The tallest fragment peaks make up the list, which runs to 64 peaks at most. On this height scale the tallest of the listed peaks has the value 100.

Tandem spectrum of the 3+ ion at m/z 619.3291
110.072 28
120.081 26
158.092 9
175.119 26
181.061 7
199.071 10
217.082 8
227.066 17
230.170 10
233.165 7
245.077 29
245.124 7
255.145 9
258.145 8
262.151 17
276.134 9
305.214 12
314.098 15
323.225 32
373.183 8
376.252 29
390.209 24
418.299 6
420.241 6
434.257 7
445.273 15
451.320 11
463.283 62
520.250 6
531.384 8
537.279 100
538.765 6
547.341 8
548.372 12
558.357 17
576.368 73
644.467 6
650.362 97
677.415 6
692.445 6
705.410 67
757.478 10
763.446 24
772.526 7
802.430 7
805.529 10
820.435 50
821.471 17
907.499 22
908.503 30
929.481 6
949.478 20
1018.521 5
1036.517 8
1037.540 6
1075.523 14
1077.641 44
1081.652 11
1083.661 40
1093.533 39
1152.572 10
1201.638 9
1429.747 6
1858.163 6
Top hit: [TMTpro]-ASLEDESGLLFQSR - 99%
Mods: a TMTpro tag on the N-terminus
Elemental formula: C74[13C]7H131N19[15N]2O28
Calculated mass: 1854.9648 Da
Cleavages seen: 13 of 13
Protein match: Acyl-coenzyme A thioesterase 1-like (LOC103063836, A0A9F2WIP3)
Organism: Python bivittatus
Precursor neutral mass: 1854.965 Da
Stretches of unproven order: none
Assigned peaks: 120.081 immonium F; 158.092 y1-NH3; 175.119 y1; 199.071 int ES-H2O; 217.082 int ES; 227.066 int ED-H2O; 245.077 int ED; 245.124 y2-NH3; 258.145 int SGL; 262.151 y2; 276.134 int FQ; 305.214 intact tag; 373.183 y3-NH3; 376.252 b1; 390.209 y3; 445.273 b2-H2O; 463.283 b2; 520.250 y4-NH3; 537.279 y4; 548.372 a3; 558.357 b3-H2O; 576.368 b3; 650.362 y5; 677.415 a4; 705.410 b4; 763.446 y6; 802.430 b5-H2O; 820.435 b5; 907.499 y8; 949.478 b6; 1036.517 b7; 1075.523 b8-H2O; 1093.533 b8

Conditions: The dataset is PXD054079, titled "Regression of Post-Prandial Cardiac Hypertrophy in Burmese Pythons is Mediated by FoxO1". Taxon: Python bivittatus. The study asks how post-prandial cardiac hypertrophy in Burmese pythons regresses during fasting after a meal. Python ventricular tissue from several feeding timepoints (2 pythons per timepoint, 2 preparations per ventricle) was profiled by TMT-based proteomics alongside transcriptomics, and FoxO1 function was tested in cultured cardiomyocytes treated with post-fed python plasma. Recorded for this sample: material: heart ventricle tissue; mixed: pooled feeding timepoints (TMT multiplex). Digestion enzyme: trypsin. Instrument: Q Exactive HF-X. The peak lists were processed by MaxQuant, which moves fragments of known charge to their 1+ m/z.